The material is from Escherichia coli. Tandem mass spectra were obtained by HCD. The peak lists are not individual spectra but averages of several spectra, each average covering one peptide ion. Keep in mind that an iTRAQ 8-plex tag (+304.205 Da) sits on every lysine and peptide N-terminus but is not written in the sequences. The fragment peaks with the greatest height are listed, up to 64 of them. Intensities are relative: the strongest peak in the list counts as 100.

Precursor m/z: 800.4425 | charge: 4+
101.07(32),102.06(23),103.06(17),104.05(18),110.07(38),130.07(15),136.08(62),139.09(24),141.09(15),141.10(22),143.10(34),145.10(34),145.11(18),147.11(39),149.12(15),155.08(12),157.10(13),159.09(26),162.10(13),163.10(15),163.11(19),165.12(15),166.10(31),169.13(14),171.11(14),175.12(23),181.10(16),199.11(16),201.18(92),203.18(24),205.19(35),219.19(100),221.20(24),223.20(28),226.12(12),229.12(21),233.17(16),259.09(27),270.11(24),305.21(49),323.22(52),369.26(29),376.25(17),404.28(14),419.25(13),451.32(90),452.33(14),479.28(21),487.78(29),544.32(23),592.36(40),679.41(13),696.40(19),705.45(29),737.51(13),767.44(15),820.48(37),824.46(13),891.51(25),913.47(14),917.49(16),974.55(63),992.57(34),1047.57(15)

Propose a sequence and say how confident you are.
SSILDATIFLADKN(+0.98)DFAAMNK 98%

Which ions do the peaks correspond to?
  104.05 imm M
  305.21 whole tag
  451.32 y1
  452.33 y1 M+1
  479.28 b2
  592.36 b3
  696.40 y3
  705.45 b4
  767.44 y4
  820.48 b5
  824.46 y9(2+)
  891.51 b6
  917.49 y11(2+)
  974.55 b7-18
  992.57 b7
  1047.57 y13(2+)

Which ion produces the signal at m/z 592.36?
Assignment for m/z 592.36: b3, i.e. the first 3 residues (SSI), charge 1+.

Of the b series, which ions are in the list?
b2, b3, b4, b5, b6 and b7.

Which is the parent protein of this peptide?
RutC family protein YoaB (yoaB, P0AEB7), residues 58 to 78.